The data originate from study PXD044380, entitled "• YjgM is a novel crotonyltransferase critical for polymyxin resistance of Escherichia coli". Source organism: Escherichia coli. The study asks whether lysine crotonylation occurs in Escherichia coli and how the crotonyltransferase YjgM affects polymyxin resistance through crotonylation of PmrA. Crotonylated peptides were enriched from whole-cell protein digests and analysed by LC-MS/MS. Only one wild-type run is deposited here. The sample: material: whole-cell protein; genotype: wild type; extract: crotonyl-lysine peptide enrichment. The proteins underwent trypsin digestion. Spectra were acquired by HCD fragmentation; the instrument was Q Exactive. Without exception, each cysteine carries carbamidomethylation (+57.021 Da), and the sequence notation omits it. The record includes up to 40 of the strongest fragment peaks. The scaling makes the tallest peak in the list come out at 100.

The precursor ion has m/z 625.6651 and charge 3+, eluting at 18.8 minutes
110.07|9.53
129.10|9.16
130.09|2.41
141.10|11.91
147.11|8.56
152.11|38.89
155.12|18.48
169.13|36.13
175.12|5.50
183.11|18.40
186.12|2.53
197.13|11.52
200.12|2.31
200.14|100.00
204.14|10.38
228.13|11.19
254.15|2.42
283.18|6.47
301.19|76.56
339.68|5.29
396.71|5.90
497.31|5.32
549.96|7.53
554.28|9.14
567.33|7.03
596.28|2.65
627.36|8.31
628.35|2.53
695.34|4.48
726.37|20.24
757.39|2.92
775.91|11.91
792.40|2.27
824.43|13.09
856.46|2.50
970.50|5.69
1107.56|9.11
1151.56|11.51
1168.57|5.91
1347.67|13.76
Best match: NIPVGSTVHNVEMK[+68.0262]PGK
Probability correct: 0.99
PTMs: crotonylation on K14 | Molecular formula: C82H135N23O25S | Monoisotopic mass: 1873.9720 Da | Intensity explained: 70% | Cleavages seen: 12 of 16 | Source protein: Large ribosomal subunit protein uL2 (rplB, P60424) | Organism: Escherichia coli | Neutral mass: 1873.973 Da
Peaks accounted for:
mz,ion
147.11,y1
204.14,y2
301.19,y3
497.31,y4
628.35,y5
757.39,y6
856.46,y7
970.50,y8
1107.56,y9
554.28,y9²⁺
726.37,y13²⁺
775.91,y14²⁺
824.43,y15²⁺
549.96,y15³⁺
228.13,b2
129.10,y1-H2O
130.09,y1-NH3
186.12,y2-H2O
283.18,y3-H2O
200.14,a2
169.13,PV-CO internal
197.13,PV internal
254.15,PVG internal
110.07,H immonium